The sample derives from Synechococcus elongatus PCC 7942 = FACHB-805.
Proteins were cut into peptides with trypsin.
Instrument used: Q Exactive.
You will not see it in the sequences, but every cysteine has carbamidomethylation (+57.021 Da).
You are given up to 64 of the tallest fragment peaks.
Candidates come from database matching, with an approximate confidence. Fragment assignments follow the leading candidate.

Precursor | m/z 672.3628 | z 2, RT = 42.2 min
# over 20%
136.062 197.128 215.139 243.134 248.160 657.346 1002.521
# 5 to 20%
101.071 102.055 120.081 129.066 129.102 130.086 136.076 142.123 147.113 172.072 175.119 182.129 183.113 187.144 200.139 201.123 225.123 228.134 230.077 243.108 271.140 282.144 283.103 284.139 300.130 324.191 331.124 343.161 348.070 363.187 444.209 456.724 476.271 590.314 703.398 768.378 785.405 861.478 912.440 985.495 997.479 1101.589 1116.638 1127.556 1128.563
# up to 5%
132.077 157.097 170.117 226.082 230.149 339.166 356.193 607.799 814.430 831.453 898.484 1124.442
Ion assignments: y1 +K at 147.11, y2 +T at 248.16, y3 +D at 363.19, y4 +L at 476.27, y5 +N at 590.31, y6 +L at 703.40, y7 +Q at 831.45, y9 +GN at 1002.52, y10 +V at 1101.59, b2 +EI at 243.13, y1-H2O at 129.10, y1-NH3 at 130.09, y2-H2O at 230.15, y7-NH3 at 814.43, y9-NH3 at 985.50, b2-H2O at 225.12, b3-H2O at 324.19, a1 at 102.06, a2 at 215.14, VG internal at 157.10, GN internal at 172.07, LN-CO internal at 200.14, LN internal at 228.13, NQ internal at 243.11, VGN internal at 271.14, GNQ internal at 300.13, NLD internal at 343.16, NQL internal at 356.19, immonium Q at 101.07
Top hit: EIVGNQLNLDTK - 99%
Mods: none
Theoretical neutral mass: 1342.7092 Da
Precursor mass error: +1.3 ppm
Explained intensity: 54%
Cleavages seen: 9 of 11
Neutral mass: 1342.711 Da
Stretches of unproven order: E1-I2, G4-N5
Likely co-fragmented peptide: LTNDIQPWQAR/2 at m/z 671.35, with y1 at 175.12, b4 at 444.21, y5 at 657.35, y6 at 785.41, y7 at 898.48, y9 at 1127.56